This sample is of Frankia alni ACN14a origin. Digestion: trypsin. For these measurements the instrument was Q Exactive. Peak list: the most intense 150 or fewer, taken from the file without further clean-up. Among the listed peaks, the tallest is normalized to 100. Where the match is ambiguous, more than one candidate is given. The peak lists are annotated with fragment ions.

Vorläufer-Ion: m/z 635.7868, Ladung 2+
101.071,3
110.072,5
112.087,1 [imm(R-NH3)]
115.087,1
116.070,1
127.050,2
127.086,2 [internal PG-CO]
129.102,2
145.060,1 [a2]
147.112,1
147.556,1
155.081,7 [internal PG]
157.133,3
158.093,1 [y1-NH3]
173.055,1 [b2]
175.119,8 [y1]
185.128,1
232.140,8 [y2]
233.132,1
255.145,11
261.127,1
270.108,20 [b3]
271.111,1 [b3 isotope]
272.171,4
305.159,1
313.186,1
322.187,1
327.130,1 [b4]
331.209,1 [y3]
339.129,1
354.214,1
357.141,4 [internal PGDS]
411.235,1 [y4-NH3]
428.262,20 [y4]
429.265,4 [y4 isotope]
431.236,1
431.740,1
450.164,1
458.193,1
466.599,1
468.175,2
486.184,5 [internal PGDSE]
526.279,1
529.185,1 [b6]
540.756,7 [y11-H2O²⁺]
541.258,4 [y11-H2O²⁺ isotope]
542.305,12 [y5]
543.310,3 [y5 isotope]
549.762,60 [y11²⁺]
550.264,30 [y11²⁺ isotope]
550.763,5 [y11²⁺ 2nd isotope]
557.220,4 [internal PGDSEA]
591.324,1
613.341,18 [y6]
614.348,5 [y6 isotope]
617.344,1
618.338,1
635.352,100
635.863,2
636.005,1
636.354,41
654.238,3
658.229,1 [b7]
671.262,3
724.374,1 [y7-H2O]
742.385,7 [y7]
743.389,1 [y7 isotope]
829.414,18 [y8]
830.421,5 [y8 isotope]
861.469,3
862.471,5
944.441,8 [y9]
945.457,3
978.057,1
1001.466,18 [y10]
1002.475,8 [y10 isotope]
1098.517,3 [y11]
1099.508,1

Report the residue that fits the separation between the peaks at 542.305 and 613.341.
Here the gap is 71.036, a match for alanine (A) with its residue mass of 71.037.

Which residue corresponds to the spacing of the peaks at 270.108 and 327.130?
Gap of 57.022 observed, consistent with residue mass 57.021 for glycine (G).

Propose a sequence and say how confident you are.
GDPGDSEANPVGR
Est. probability: 99%

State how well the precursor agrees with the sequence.
By calculation the m/z is 635.7866, which means an error of +0.4 ppm.

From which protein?
Membrane protein (FRAAL3808, Q0RJ62), residues 270 to 282.